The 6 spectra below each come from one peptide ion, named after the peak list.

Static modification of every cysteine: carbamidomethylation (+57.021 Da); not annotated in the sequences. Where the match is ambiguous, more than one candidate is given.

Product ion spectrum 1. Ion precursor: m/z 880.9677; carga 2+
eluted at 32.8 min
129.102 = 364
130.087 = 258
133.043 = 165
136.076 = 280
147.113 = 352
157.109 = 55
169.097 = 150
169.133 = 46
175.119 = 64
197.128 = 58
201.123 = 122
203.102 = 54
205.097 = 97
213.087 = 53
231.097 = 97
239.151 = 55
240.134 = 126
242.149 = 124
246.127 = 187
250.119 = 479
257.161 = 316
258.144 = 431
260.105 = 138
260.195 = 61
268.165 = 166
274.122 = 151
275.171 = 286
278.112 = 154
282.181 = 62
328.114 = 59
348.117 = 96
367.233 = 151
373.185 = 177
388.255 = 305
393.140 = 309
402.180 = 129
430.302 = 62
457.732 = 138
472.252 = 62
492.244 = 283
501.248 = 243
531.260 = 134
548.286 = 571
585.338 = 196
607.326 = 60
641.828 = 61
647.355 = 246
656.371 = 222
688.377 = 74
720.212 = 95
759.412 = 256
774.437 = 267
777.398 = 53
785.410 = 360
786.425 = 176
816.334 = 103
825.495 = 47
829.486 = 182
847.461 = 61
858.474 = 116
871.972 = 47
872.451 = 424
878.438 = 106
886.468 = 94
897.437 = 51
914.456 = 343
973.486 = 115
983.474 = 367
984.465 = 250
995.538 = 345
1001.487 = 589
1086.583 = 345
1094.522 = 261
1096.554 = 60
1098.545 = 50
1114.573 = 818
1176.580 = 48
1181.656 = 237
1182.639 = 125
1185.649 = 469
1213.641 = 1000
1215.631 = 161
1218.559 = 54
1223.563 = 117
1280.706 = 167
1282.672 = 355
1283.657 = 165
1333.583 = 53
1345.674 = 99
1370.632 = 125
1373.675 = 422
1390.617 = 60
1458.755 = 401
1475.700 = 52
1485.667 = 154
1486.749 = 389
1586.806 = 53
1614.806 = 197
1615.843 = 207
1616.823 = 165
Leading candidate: RSEVLAEESIVCLQK (confidence 99%)
Modifications: only the fixed ones; Protein's organism: Homo sapiens
Identified fragments:
129.102  y1-H2O
130.087  y1-NH3
133.043  immonium C(cam)
147.113  y1
201.123  internal-SI
242.149  internal-LQ
246.127  internal-CL-CO
257.161  y2-H2O
258.144  y2-NH3
260.105  internal-VC
274.122  internal-CL
275.171  y2
373.185  b3
388.255  y3
402.180  internal-CLQ
457.732  b8++
472.252  b4
492.244  b9-H2O++
501.248  b9++
531.260  y4-NH3
548.286  y4
585.338  b5
607.326  b11++
647.355  y5
656.371  b6
785.410  b7
847.461  y7
872.451  p-NH3++
886.468  a8
897.437  b8-NH3
914.456  b8
983.474  b9-H2O
984.465  b9-NH3
1001.487  b9
1086.583  a10
1096.554  b10-H2O
1114.573  b10
1176.580  y10
1185.649  a11
1213.641  b11
1345.674  a12
1373.675  b12
1458.755  a13
1486.749  b13
1586.806  y14-H2O
1614.806  b14

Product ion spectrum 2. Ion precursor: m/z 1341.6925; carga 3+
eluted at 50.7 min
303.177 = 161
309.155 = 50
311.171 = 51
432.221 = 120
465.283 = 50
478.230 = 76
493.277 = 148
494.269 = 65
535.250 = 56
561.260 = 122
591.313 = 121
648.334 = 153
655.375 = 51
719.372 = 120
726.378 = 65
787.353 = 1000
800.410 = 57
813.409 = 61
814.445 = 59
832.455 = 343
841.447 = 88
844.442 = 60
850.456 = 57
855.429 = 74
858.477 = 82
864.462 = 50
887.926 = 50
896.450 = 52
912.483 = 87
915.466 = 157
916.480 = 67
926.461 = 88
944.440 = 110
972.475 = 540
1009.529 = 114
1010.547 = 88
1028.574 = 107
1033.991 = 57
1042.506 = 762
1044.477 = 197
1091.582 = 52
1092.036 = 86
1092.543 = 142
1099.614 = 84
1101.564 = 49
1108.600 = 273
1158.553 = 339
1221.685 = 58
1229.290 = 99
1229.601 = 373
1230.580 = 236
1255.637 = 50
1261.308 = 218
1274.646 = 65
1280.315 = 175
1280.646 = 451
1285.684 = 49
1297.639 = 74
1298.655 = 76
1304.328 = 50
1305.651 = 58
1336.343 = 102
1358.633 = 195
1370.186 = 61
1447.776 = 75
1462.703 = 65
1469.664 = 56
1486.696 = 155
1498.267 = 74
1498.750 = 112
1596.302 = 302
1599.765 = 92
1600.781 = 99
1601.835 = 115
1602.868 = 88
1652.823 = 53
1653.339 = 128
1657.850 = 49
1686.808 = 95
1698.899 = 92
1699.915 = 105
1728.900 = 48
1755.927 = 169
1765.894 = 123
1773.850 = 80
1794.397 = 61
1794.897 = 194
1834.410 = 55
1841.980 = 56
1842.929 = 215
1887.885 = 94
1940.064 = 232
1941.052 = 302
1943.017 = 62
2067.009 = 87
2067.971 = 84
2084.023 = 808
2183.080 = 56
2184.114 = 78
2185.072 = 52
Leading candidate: LAGPPGPELPVAGEKNEALVPVNSSLQEAWGKPEEEQR (confidence 99%)
Modifications: none; Protein's organism: Homo sapiens
Identified fragments:
303.177  y2
309.155  internal-GPPG
311.171  internal-PVN
432.221  y3
465.283  a6
478.230  y8-NH3++
493.277  b6
561.260  y4
591.313  internal-PPGPEL
719.372  b8
787.353  y6
814.445  b9-H2O
832.455  b9
864.462  b18++
912.483  b19-NH3++
915.466  y7
944.440  y16++
972.475  y8
1010.547  b11-H2O
1028.574  b11
1033.991  y18-NH3++
1042.506  y18++
1092.036  y19++
1092.543  y19++ M+1
1099.614  b12
1158.553  y9
1229.601  y10
1261.308  y35+++
1280.315  y36+++
1280.646  y36+++ M+1
1285.684  b14
1305.651  y23++
1358.633  y11
1462.703  y26++
1469.664  y12-NH3
1486.696  y12
1498.267  y27++
1596.302  y29++
1599.765  y13
1600.781  y13 M+1
1652.823  y30++
1686.808  y14
1765.894  y32++
1773.850  y15
1794.397  y33++
1794.897  y33++ M+1
1834.410  y34-NH3++
1842.929  y34++
1887.885  y16
1940.064  b20
1941.052  b20 M+1
2067.009  y18-NH3
2084.023  y18
2183.080  y19

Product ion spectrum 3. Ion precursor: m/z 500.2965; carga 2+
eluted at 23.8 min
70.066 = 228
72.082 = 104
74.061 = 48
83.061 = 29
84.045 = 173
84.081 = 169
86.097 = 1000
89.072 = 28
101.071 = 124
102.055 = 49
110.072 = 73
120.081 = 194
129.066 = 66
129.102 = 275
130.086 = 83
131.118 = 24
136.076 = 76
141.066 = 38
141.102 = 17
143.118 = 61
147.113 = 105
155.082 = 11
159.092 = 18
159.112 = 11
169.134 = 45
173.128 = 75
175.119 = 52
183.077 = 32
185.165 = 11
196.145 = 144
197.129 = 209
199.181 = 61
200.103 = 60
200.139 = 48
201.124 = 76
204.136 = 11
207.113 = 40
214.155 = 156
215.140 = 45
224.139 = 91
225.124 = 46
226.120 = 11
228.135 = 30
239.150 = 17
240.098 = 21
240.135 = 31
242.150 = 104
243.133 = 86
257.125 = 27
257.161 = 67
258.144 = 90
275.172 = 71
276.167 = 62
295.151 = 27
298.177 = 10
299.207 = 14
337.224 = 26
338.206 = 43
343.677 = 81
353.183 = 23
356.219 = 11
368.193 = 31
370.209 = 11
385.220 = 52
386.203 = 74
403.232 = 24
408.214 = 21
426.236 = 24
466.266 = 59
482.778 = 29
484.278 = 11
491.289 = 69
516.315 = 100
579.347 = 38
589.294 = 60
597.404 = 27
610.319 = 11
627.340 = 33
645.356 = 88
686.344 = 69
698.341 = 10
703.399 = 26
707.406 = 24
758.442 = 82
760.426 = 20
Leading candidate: QLLELQQK (confidence 99%)
Modifications: none; Protein's organism: Homo sapiens
Identified fragments:
84.045  immonium E-H2O
84.081  immonium K-NH3
86.097  immonium L/I
101.071  a1
102.055  immonium E
129.102  y1-H2O
130.086  y1-NH3
147.113  y1
214.155  a2
215.140  internal-LE-CO
224.139  b2-H2O
225.124  b2-NH3
242.150  b2
243.133  internal-LE
257.125  internal-QQ
257.161  y2-H2O
258.144  y2-NH3
275.172  y2
337.224  b3-H2O
338.206  b3-NH3
356.219  internal-LLE
370.209  internal-LQQ
385.220  y3-H2O
386.203  y3-NH3
403.232  y3
466.266  b4-H2O
484.278  b4
491.289  p-H2O++
516.315  y4
579.347  b5-H2O
645.356  y5
707.406  b6-H2O
758.442  y6

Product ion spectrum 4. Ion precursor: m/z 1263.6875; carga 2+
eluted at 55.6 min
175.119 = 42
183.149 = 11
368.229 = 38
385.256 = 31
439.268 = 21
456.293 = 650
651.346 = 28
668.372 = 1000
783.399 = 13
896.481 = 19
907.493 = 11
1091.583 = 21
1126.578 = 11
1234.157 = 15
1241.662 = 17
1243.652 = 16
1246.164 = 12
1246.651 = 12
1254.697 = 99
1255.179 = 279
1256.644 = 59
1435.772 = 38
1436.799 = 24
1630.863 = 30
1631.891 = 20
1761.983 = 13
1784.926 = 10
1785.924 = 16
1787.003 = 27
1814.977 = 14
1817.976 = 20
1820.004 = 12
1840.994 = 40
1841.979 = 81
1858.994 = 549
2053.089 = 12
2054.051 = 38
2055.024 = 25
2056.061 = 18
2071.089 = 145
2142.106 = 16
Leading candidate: QLTSYVGSVRPLVTELDPDAPIR (confidence 90%)
Modifications: none; Protein's organism: Homo sapiens
Identified fragments:
175.119  y1
368.229  y3-NH3
385.256  y3
439.268  y4-NH3
456.293  y4
651.346  y6-NH3
668.372  y6
783.399  y7
896.481  y8
1091.583  b10
1126.578  y10
1255.179  p-NH3++
1435.772  y13
1630.863  b15
1817.976  y17-NH3
1840.994  b17-H2O
1841.979  b17-NH3
1858.994  b17
2054.051  b19-NH3
2071.089  b19
2142.106  b20

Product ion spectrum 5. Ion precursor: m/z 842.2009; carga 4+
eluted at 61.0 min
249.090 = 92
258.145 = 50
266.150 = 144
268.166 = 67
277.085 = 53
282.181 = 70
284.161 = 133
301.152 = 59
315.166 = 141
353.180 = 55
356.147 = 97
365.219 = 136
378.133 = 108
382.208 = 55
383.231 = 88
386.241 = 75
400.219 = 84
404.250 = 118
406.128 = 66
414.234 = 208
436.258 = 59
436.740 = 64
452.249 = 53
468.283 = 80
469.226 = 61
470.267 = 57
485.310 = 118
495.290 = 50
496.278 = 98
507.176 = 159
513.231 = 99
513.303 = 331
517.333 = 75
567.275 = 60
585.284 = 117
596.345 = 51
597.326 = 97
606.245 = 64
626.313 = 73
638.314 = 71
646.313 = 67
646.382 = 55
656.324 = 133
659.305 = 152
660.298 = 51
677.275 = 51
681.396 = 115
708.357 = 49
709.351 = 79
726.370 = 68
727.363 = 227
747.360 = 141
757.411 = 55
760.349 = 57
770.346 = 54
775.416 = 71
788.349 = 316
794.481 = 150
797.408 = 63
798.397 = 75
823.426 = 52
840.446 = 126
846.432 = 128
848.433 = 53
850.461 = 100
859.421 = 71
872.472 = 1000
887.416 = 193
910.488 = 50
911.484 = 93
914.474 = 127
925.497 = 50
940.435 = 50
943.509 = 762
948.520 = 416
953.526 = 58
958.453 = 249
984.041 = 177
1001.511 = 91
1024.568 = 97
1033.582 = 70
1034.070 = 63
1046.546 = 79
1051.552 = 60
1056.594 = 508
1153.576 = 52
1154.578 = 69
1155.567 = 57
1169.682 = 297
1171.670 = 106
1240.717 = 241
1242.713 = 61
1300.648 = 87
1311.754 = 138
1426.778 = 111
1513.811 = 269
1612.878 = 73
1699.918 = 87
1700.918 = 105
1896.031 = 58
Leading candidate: VVSNLPAITM(ox)EEVAPVSVSDAALLAPEEIKEK (confidence 99%)
Modifications: oxidation on M10; Protein's organism: Homo sapiens
Identified fragments:
249.090  internal-TM(ox)
258.145  y2-H2O
266.150  internal-PVS-H2O
268.166  b3-H2O
277.085  internal-M(ox)E
282.181  internal-LPA
284.161  internal-PVS
301.152  internal-VSN
315.166  internal-SNL
356.147  internal-PEE
378.133  internal-TM(ox)E
382.208  b4-H2O
383.231  internal-PAIT
386.241  y3-H2O
400.219  b4
404.250  y3
406.128  internal-M(ox)EE
414.234  internal-VSNL
436.740  y7++
485.310  a5
495.290  b5-H2O
496.278  b5-NH3
507.176  internal-TM(ox)EE
513.303  b5
517.333  y4
585.284  internal-PVSVSD
597.326  internal-PEEIK
646.382  y5
659.305  internal-PAITM(ox)E
681.396  b7
726.370  internal-PEEIKE
757.411  y14++
775.416  y6
794.481  b8
850.461  y16++
872.472  y7
925.497  y8-H2O
943.509  y8
948.520  y18++
984.041  y19++
1033.582  y20++
1056.594  y9
1154.578  b11-NH3
1169.682  y10
1240.717  y11
1300.648  b12
1311.754  y12
1426.778  y13
1513.811  y14
1612.878  y15
1699.918  y16
1700.918  y16 M+1
1896.031  y18

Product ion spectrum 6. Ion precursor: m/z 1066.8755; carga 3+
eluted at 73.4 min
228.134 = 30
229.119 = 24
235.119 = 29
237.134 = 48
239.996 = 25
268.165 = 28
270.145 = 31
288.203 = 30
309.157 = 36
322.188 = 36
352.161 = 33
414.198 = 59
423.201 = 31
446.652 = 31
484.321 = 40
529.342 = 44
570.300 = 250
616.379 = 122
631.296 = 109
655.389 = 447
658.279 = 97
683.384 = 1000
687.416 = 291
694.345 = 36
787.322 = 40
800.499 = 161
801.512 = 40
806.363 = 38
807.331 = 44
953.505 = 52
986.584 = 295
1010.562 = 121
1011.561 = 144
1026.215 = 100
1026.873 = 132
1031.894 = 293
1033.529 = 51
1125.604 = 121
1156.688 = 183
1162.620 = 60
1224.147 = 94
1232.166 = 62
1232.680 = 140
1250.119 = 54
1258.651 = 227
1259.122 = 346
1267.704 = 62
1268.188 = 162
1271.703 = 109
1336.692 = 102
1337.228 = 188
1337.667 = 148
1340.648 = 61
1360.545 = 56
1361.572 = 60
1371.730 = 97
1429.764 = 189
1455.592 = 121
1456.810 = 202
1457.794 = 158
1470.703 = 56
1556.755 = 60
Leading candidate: RNEVAIPPNAYDESWGQDGIWIASQLLR (confidence 90%)
Modifications: none; Protein's organism: Homo sapiens
Identified fragments:
288.203  y2
309.157  internal-PPN
414.198  internal-NEVA
529.342  y4
570.300  b5
616.379  y5
655.389  a6
683.384  b6
687.416  y6
800.499  y7
986.584  y8
1156.688  y10
1250.119  y22-NH3++
1271.703  y11
1340.648  b12
1456.810  y13
1556.755  b14

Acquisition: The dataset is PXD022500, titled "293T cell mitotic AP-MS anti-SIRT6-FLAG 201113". The biological material was derived from Homo sapiens. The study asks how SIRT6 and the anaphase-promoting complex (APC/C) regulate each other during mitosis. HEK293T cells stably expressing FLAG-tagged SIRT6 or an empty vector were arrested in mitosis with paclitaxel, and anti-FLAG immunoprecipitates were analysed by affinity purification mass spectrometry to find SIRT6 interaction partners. The sample: strain: HEK293T; material: cells; treatment: paclitaxel (mitotic arrest); time: mitosis; medium: DMEM with 10% fetal bovine serum; extract: anti-FLAG immunoprecipitation, in-gel digest. Peptides were generated by digestion with trypsin. How were the spectra acquired? On Q Exactive HF, using HCD.